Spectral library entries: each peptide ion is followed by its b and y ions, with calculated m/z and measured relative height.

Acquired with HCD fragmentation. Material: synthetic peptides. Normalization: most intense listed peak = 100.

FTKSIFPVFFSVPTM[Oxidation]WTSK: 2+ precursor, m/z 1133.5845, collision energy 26
335.193;8 (y3)
377.218;13 (b3)
464.250;18 (b4)
521.272;9 (y4)
577.334;41 (b5)
668.307;2 (y5)
724.403;100 (b6)
821.456;2 (b7)
845.421;8 (y14^2)
866.408;73 (y7)
920.524;19 (b8)
965.476;10 (y8)
1009.526;19 (y17^2)
1052.508;20 (y9)
1060.532;3 (b18^2)
1067.592;13 (b9)
1199.577;20 (y10)
1214.661;12 (b10)
1346.645;15 (y11)
1400.761;20 (b12)
1542.766;63 (y13)
1689.834;19 (y14)

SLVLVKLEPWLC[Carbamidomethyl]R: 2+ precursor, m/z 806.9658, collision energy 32
175.119;13 (y1)
201.123;49 (b2)
300.192;100 (b3)
335.150;4 (y2)
413.276;46 (b4)
448.234;2 (y3)
512.344;12 (b5)
551.297;16 (y8^2)
600.832;7 (y9^2)
634.313;1 (y4)
640.439;2 (b6)
657.374;9 (y10^2)
706.908;9 (y11^2)
731.366;76 (y5)
763.450;2 (y12^2)
860.408;37 (y6)
882.566;7 (b8)
973.492;68 (y7)
1101.587;71 (y8)
1200.656;36 (y9)
1313.740;21 (y10)
1412.808;4 (y11)

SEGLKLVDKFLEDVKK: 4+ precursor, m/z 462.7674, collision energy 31
147.113;24 (y1)
187.642;27 (y3^2)
217.082;39 (b2)
245.155;2 (y4^2)
274.103;9 (b3)
275.208;15 (y2)
336.203;2 (y8^3)
366.219;4 (y6^2)
374.276;16 (y3)
374.545;2 (y9^3)
387.187;4 (b4)
439.753;12 (y7^2)
445.262;3 (y11^3)
487.961;15 (y12^3)
489.303;13 (y4)
503.800;11 (y8^2)
515.282;2 (b5)
525.655;2 (y13^3)
544.663;100 (y14^3)
559.316;3 (b10^2)
561.314;20 (y9^2)
587.677;16 (y15^3)
610.848;24 (y10^2)
615.858;2 (b11^2)
618.346;26 (y5)
628.366;8 (b6)
667.390;30 (y11^2)
727.435;2 (b7)
731.430;39 (y6)
737.893;8 (b13^2)
842.462;2 (b8)
878.498;17 (y7)
1006.593;2 (y8)
1121.620;1 (y9)

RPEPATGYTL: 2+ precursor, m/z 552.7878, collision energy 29
132.102;16 (y1)
233.150;56 (y2)
254.161;6 (b2)
355.185;3 (b7^2)
383.204;7 (b3)
436.717;4 (b8^2)
487.241;32 (b9^2)
551.294;9 (b5)
652.341;16 (b6)
709.363;60 (b7)
722.372;2 (y7)
872.426;100 (b8)
973.474;31 (b9)

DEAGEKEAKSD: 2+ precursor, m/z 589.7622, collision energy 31
134.045;12 (y1)
221.077;51 (y2)
245.077;100 (b2)
316.114;17 (b3)
339.177;2 (y6^2)
349.172;9 (y3)
373.135;7 (b4)
420.209;12 (y4)
432.209;10 (y8^2)
467.727;53 (y9^2)
502.178;7 (b5)
523.243;35 (b10^2)
532.249;19 (y10^2)
549.251;16 (y5)
630.273;2 (b6)
677.346;17 (y6)
759.316;14 (b7)
806.389;5 (y7)
830.353;25 (b8)
863.411;26 (y8)
934.448;29 (y9)
958.448;16 (b9)

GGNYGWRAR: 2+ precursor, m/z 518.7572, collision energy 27
115.050;12 (b2)
175.119;100 (y1)
229.093;73 (b3)
246.156;34 (y2)
323.183;12 (y5^2)
392.156;25 (b4)
404.714;52 (y6^2)
461.736;20 (y7^2)
490.246;27 (y8^2)
588.336;9 (y4)
645.358;38 (y5)
808.421;12 (y6)
862.395;52 (b8)

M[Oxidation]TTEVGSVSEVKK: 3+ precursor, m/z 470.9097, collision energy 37
147.113;24 (y1)
249.090;24 (b2)
275.208;44 (y2)
295.679;11 (y5^2)
345.213;5 (y6^2)
350.138;5 (b3)
374.276;30 (y3)
388.729;3 (y7^2)
417.240;9 (y8^2)
466.774;4 (y9^2)
479.181;19 (b4)
503.319;18 (y4)
531.295;3 (y10^2)
578.249;4 (b5)
590.351;100 (y5)
635.271;1 (b6)
689.419;19 (y6)
776.451;11 (y7)
833.473;37 (y8)
932.541;12 (y9)
1061.584;3 (y10)

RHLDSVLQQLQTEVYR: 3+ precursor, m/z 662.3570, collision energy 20
175.119;6 (y1)
294.167;2 (b2)
338.182;16 (y2)
354.693;8 (b6^2)
398.203;7 (y6^2)
407.251;1 (b3)
411.235;16 (b7^2)
437.251;10 (y3)
454.745;9 (y7^2)
475.264;45 (b8^2)
518.775;11 (y8^2)
522.278;2 (b4)
539.294;100 (b9^2)
566.293;14 (y4)
582.804;14 (y9^2)
595.836;76 (b10^2)
609.310;2 (b5)
639.346;11 (y10^2)
659.865;52 (b11^2)
667.341;43 (y5)
708.379;23 (b6)
710.389;17 (b12^2)
774.910;17 (b13^2)
795.400;66 (y6)
821.463;25 (b7)
824.444;15 (b14^2)
905.976;7 (b15^2)
908.484;35 (y7)
949.521;13 (b8)
1036.542;23 (y8)
1077.580;7 (b9)
1164.601;8 (y9)
1190.664;4 (b10)

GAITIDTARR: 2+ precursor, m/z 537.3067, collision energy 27
129.066;3 (b2)
175.119;57 (y1)
242.150;26 (b3)
309.670;4 (y5^2)
331.220;2 (y2)
343.198;41 (b4)
366.212;9 (y6^2)
402.257;4 (y3)
416.735;37 (y7^2)
456.282;6 (b5)
473.277;30 (y8^2)
503.305;100 (y4)
508.796;8 (y9^2)
571.309;25 (b6)
618.332;28 (y5)
672.356;2 (b7)
731.416;13 (y6)
832.464;16 (y7)
899.495;34 (b9)

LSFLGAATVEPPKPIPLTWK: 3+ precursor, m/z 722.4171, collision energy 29
147.113;6 (y1)
201.123;16 (b2)
333.192;10 (y2)
348.192;21 (b3)
434.240;5 (y3)
461.276;4 (b4)
588.861;31 (y10^2)
644.377;22 (y5)
653.382;3 (y11^2)
660.372;1 (b7)
702.916;5 (y12^2)
753.440;17 (y13^2)
788.958;21 (y14^2)
824.477;16 (y15^2)
852.988;100 (y16^2)
854.513;16 (y7)
909.530;28 (y17^2)
983.064;16 (y18^2)
1026.580;11 (y19^2)
1079.661;5 (y9)
1176.714;51 (y10)
1305.757;10 (y11)
1404.825;3 (y12)
1505.873;2 (y13)

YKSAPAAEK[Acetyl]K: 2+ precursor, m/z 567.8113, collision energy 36
147.113;5 (y1)
292.166;26 (b2)
317.218;45 (y2)
343.198;5 (y6^2)
379.198;9 (b3)
422.232;2 (y8^2)
446.261;13 (y3)
450.235;6 (b4)
486.280;14 (y9^2)
517.298;17 (y4)
588.335;9 (y5)
685.388;100 (y6)
756.425;21 (y7)
843.457;83 (y8)
971.552;3 (y9)

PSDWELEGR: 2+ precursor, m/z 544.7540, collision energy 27
175.119;2 (y1)
185.092;26 (b2)
232.140;18 (y2)
300.119;32 (b3)
361.183;12 (y3)
395.198;2 (y6^2)
474.267;30 (y4)
486.198;8 (b4)
496.228;1 (y8^2)
603.310;38 (y5)
615.241;10 (b5)
728.325;3 (b6)
789.389;43 (y6)
857.368;4 (b7)
904.416;70 (y7)
991.448;100 (y8)

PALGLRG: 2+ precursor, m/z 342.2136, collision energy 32
169.097;26 (b2)
232.140;3 (y2)
282.181;2 (b3)
345.224;4 (y3)
402.246;31 (y4)
515.330;65 (y5)
586.367;100 (y6)

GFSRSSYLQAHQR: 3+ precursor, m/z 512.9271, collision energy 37
175.119;33 (y1)
205.097;2 (b2)
220.622;26 (y3^2)
256.140;6 (y4^2)
303.178;32 (y2)
311.651;16 (b6^2)
440.236;56 (y3)
448.230;3 (b4)
511.274;87 (y4)
545.275;2 (y9^2)
622.294;85 (b6)
639.332;75 (y5)
666.842;20 (y11^2)
752.416;21 (y6)
785.358;100 (b7)
898.442;38 (b8)
915.480;7 (y7)
1026.500;8 (b9)
1097.537;7 (b10)